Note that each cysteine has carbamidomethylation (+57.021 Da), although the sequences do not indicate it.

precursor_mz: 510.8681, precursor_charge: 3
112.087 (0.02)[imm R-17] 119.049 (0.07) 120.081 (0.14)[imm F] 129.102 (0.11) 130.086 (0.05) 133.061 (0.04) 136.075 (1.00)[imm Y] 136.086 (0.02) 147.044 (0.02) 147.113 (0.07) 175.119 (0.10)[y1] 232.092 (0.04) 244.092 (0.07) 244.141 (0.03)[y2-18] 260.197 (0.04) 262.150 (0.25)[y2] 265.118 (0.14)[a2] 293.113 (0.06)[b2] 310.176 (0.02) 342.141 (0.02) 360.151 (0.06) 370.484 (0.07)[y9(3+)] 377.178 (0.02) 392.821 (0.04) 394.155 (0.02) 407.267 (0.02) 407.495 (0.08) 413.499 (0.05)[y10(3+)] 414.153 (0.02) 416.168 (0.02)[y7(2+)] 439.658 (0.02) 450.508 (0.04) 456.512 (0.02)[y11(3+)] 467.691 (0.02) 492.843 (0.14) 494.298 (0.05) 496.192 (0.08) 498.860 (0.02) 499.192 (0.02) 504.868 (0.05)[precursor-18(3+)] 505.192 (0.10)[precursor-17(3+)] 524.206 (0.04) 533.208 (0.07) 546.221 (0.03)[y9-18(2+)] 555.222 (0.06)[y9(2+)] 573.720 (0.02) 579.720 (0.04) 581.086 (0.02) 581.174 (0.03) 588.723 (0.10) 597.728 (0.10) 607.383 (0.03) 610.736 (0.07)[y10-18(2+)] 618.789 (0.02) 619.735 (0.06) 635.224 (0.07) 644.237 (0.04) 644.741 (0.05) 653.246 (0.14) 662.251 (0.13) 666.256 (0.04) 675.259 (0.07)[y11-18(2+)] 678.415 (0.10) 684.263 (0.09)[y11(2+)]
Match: YEEMFPAFTDSR plus a calcium ion in place of two protons (+37.947 Da), site not determined
How sure: good, 90%
Protein match: Beta-soluble NSF attachment protein (Napb, P28663) | Taxon: Mus musculus

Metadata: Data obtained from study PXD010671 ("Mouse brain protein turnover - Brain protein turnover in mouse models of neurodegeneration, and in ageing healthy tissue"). Organism: Mus musculus. Sample details: medium: heavy lysine (13C6-lysine) diet. Digest: trypsin. Instrument: Q Exactive, HCD.